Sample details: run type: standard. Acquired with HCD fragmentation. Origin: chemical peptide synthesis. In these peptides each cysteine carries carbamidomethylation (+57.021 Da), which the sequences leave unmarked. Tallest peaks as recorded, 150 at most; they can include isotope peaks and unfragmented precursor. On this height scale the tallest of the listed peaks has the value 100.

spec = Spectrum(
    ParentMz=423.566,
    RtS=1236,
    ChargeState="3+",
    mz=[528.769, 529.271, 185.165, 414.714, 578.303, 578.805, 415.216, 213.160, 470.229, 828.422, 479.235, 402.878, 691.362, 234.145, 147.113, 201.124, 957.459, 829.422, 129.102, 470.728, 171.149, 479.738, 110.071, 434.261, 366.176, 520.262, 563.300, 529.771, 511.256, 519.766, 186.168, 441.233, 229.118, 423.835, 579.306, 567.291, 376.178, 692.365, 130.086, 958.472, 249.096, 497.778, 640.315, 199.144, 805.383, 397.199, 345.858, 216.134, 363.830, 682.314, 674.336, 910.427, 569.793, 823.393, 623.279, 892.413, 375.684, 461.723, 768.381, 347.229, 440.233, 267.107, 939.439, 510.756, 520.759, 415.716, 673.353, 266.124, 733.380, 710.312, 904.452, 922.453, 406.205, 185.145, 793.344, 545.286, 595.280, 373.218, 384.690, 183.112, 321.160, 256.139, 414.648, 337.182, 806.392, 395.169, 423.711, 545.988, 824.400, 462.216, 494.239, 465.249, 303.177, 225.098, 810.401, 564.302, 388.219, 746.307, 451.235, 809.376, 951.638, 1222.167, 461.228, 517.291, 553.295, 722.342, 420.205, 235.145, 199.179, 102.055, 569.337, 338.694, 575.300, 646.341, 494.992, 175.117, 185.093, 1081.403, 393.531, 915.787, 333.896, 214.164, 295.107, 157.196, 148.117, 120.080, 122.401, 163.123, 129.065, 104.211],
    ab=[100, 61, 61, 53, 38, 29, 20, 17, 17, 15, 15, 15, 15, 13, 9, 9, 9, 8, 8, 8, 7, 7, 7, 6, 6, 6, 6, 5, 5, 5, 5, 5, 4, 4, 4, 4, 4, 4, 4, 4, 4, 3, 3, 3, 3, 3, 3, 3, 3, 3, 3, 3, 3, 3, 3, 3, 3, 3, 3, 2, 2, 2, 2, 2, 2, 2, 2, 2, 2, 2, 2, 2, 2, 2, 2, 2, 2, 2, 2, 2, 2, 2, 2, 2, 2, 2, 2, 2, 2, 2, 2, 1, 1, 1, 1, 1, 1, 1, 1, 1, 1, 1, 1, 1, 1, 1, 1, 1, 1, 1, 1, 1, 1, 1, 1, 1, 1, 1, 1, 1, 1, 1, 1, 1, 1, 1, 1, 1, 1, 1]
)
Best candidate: LVVEHQESLSK 0.99
Cleavages seen: 10 of 10
Stretches of unproven order: none
Fragment annotation:
102.055 → immonium E
110.071 → immonium H
129.102 → y1-H2O
130.086 → y1-NH3
147.113 → y1
148.117 → y1 isotope
171.149 → int VV-CO
183.112 → int SL-H2O
185.165 → a2
186.168 → a2 isotope
199.144 → int VV
201.124 → int SL
213.160 → b2
214.164 → b2 isotope
216.134 → y2-H2O
229.118 → int VE
234.145 → y2
249.096 → int EH-H2O
266.124 → int HQ
267.107 → int EH
337.182 → y6-H2O(2+)
347.229 → y3
366.176 → int VEH
395.169 → int EHQ
406.205 → y7-NH3(2+)
414.714 → y7(2+)
415.216 → y7(2+) isotope
415.716 → y7(2+) 2nd isotope
434.261 → y4
470.229 → y8-H2O(2+)
470.728 → y8-H2O(2+) isotope
479.235 → y8(2+)
479.738 → y8(2+) isotope
494.239 → int VEHQ
519.766 → y9-H2O(2+)
528.769 → y9(2+)
529.271 → y9(2+) isotope
529.771 → y9(2+) 2nd isotope
563.300 → y5
564.302 → y5 isotope
569.793 → y10-NH3(2+)
578.303 → y10(2+)
578.805 → y10(2+) isotope
579.306 → y10(2+) 2nd isotope
673.353 → y6-H2O
674.336 → y6-NH3
691.362 → y6
692.365 → y6 isotope
828.422 → y7
829.422 → y7 isotope
904.452 → b8-H2O
957.459 → y8